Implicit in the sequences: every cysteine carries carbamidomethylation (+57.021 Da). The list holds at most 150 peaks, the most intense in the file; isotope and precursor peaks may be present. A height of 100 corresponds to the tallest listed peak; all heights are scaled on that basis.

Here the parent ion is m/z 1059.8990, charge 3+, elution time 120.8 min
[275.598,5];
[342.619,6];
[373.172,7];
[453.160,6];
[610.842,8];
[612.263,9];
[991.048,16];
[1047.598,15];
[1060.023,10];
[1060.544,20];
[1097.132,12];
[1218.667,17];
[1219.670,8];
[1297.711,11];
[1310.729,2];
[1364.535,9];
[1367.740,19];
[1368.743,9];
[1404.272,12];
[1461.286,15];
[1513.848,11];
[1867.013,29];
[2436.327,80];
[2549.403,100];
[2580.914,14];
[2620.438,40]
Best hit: TGVDANAIDEVILGQVLTAGAGQNPARQSAIK (60%)
Measured neutral mass: 3176.675 Da
Assignments: 373.172 (b4); 612.263 (b7-NH3); 1218.667 (y24^2); 1297.711 (y13); 1310.729 (y26^2); 1367.740 (y27^2); 1867.013 (y19); 2436.327 (y24); 2549.403 (y25); 2620.438 (y26)

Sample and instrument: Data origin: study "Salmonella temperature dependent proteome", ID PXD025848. Sample organism: Salmonella enterica subsp. enterica serovar Typhimurium str. 14028S. Cleavage enzyme: trypsin. Instrument of acquisition: Q Exactive.